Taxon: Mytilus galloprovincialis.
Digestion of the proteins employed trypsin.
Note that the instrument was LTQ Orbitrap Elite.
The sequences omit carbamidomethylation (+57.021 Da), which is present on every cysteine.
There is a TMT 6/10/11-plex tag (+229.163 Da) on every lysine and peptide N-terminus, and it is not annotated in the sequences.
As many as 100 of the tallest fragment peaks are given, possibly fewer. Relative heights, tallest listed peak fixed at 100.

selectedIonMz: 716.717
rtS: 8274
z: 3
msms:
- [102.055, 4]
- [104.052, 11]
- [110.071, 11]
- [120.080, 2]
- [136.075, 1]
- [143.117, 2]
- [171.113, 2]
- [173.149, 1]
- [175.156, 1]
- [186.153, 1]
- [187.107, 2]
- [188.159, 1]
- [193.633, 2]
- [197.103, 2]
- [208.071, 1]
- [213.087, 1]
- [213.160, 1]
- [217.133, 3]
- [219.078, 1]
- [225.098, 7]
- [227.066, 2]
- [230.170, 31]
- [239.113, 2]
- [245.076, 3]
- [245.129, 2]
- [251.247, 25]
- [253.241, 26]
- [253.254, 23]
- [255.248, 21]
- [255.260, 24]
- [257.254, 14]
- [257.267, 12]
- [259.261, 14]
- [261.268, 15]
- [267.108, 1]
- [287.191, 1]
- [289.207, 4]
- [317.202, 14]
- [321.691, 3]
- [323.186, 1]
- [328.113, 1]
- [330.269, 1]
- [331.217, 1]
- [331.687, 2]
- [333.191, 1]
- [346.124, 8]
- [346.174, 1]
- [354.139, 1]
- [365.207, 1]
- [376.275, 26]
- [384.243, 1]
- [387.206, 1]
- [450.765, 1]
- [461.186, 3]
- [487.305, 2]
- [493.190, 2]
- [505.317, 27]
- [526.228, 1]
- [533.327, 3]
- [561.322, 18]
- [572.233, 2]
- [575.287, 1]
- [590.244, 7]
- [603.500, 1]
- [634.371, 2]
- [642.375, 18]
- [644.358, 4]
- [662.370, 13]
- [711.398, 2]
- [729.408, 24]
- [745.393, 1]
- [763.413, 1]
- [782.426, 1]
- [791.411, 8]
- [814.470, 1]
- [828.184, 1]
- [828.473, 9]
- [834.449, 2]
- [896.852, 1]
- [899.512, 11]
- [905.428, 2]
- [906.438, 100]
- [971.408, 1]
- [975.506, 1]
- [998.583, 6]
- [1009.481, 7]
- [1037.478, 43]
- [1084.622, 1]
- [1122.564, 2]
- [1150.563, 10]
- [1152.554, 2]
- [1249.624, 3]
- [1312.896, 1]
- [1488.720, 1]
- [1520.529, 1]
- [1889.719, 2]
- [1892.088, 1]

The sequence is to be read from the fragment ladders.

The precursor appears at m/z 716.717 with charge 3+; its neutral mass is 2147.129 Da.

We read the y series from the C-terminus, starting from water plus a proton (19.018):
y1 376.275: +357.257 = K(+229.16)
y2 505.317: +129.042 = E
y3 642.375: +137.058 = H
y4 729.408: +87.033 = S
y5 828.473: +99.065 = V
y6 899.512: +71.039 = A
y7 998.583: +99.071 = V
MH+ - last y ion: 1149.55 = unidentified residues

b ladder, read from the N-terminal end, beginning with a proton (1.007):
b1 317.202: +316.195 = S with the terminal +229.16
b3 561.322: +244.120 = a gap that fits F + P, or L/I + M (order open)
b4 662.370: +101.048 = T
b5 791.411: +129.041 = E
b6 906.438: +115.027 = D
b7 1037.478: +131.040 = M
b8 1150.563: +113.085 = L/I
b9 1249.624: +99.061 = V

Together the steps give S[gap 244.120]TEDMLVAVSHEK, with each open stretch written as its mass. Each L may be isoleucine.

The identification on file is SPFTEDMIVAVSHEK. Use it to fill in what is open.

PF weighs 244.121, for the gap of 244.120.
The peptide's calculated mass is 2147.134 Da.

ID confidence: 0.99
Matched peaks:
102.055  Imm-E
104.052  Imm-M
110.071  Imm-H
120.080  Imm-F
143.117  int VA-CO
171.113  int VA
187.107  int VS
197.103  int SH-CO
213.160  int IV
217.133  int PF-CO
225.098  int SH
227.066  int ED-H2O
230.170  whole tag
239.113  int HE-CO
245.076  int ED
245.129  int PF
267.108  int HE
289.207  a1+
317.202  b1+
321.691  y3++
328.113  int TED-H2O
346.124  int TED
346.174  int PFT
354.139  int SHE
365.207  y4++
376.275  y1+
487.305  y2-H2O+
493.190  int FTED
505.317  y2+
533.327  a3+
561.322  b3+
590.244  int PFTED
634.371  a4+
642.375  y3+
644.358  b4-H2O+
662.370  b4+
711.398  y4-H2O+
729.408  y4+
763.413  a5+
791.411  b5+
828.473  y5+
899.512  y6+
906.438  b6+
998.583  y7+
1009.481  a7+
1037.478  b7+
1122.564  a8+
1150.563  b8+
1249.624  b9+